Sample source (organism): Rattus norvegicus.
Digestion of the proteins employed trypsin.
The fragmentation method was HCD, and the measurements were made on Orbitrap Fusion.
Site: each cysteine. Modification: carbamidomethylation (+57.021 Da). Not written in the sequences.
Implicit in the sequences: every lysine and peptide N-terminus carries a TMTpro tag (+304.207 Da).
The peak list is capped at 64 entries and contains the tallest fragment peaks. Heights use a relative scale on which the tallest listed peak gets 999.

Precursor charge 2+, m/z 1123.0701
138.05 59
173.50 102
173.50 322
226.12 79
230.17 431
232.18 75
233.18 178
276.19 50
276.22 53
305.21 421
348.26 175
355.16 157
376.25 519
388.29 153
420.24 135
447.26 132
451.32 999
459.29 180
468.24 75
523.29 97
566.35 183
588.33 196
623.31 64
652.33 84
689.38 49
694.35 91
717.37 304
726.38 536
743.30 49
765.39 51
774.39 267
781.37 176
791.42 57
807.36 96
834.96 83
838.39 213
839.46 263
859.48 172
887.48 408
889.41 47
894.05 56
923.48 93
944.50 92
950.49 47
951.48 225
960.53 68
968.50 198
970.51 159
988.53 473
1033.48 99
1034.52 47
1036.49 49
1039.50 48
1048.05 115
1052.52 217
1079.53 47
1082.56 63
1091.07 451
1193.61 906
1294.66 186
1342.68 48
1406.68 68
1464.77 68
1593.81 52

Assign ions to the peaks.
226.12: internal PQ | 305.21: intact tag | 348.26: a1 | 355.16: internal PQE | 376.25: b1 | 451.32: y1 | 459.29: b2-CH4SO | 468.24: internal PQEI | 523.29: b2 | 566.35: y2 | 588.33: b3-CH4SO | 652.33: b3 | 717.37: b4-CH4SO | 726.38: y3 | 743.30: internal PQEICD | 774.39: b5-CH4SO | 781.37: b4 | 838.39: b5 | 839.46: y4 | 887.48: b6-CH4SO | 923.48: a6 | 950.49: y5-H2O | 951.48: b6 | 968.50: y5 | 988.53: b7-CH4SO | 1034.52: b7-H2O | 1052.52: b7 | 1079.53: y6-NH3 | 1091.07: precursor-CH4SO^2+ | 1193.61: y7 | 1294.66: y8 | 1342.68: b10-CH4SO | 1406.68: b10 | 1464.77: y10 | 1593.81: y11

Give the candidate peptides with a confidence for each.
AM(ox)EEGLTPQEICDK (99%)

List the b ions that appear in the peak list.
b1, b2, b3, b4, b5, b6, b7 and b10.

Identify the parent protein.
Methionine--tRNA ligase, cytoplasmic (Mars1, D3Z941), residues 324 to 337.

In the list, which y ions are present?
y1, y2, y3, y4, y5, y7, y8, y10 and y11.